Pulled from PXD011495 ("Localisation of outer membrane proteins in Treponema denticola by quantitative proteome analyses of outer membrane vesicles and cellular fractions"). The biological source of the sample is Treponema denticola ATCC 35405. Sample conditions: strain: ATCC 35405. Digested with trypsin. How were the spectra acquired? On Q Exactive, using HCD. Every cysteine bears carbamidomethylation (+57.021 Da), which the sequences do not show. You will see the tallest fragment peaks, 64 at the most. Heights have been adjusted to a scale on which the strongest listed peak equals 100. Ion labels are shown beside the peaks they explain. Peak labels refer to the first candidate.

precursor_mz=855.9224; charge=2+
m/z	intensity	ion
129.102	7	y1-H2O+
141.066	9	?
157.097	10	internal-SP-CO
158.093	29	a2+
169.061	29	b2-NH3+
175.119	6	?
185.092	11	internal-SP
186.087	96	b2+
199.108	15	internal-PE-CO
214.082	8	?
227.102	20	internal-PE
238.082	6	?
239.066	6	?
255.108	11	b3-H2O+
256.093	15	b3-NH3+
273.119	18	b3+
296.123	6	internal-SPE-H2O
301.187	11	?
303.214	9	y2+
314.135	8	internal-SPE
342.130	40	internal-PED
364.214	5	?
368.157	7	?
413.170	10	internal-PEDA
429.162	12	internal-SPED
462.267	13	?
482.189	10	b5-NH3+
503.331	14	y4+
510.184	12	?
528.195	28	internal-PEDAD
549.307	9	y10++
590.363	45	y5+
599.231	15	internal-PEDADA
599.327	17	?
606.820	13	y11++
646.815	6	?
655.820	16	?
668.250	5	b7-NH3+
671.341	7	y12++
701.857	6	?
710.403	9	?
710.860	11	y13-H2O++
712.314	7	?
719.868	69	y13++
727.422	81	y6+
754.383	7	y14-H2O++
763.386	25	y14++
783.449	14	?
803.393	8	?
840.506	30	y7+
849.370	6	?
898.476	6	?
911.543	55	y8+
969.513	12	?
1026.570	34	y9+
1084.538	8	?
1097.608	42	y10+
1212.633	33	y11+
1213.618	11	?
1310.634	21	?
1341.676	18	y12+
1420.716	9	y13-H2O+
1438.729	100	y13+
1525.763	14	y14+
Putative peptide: NASPEDADAIHSSIRK
Match probability: 99%
Modifications: none | Formula: C70H115N23O27 | Theoretical neutral mass: 1709.8333 Da | Explained intensity: 82% | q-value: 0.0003 | Protein: Triosephosphate isomerase (tpiA, Q73NB9) | Observed mass: 1709.830 Da | Order taken from the database: N1-A2, S13-I14, R15-K16